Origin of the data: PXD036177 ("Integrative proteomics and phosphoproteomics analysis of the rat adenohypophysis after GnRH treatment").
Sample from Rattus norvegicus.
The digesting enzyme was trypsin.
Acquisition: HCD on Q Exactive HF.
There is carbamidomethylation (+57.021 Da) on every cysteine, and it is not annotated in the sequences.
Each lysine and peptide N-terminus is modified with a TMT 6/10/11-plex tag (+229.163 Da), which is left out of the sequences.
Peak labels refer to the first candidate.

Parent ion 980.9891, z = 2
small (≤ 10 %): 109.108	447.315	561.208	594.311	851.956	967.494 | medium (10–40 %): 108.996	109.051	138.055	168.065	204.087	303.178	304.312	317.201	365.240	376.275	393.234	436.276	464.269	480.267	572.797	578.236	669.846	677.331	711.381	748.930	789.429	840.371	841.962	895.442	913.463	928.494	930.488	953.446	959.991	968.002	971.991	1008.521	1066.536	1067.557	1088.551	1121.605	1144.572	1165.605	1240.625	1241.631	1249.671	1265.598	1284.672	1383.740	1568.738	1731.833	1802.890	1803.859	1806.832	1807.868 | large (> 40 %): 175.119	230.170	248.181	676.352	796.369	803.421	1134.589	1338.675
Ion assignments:
mz,ion
175.119,y1 +R
578.236,y5
840.371,y7 +YV
953.446,y8 +I
1066.536,y9 +I
1165.605,y10 +V
1568.738,y14
393.234,b1 +Y
480.267,b2 +S
594.311,b3 +N
796.369,b5 +SD
895.442,b6 +V
1008.521,b7 +I
1121.605,b8 +I
1284.672,b9 +Y
1383.740,b10 +V
561.208,y5-NH3
365.240,a1
971.991,precursor-H2O²⁺
230.170,cleaved tag
Match: YSNSDVIIYVGCGER (99%)
Formula: C82[13C]4H134N21[15N]O28S; Error: +3.7 ppm; Explained intensity: 36%; Observed mass: 1959.964 Da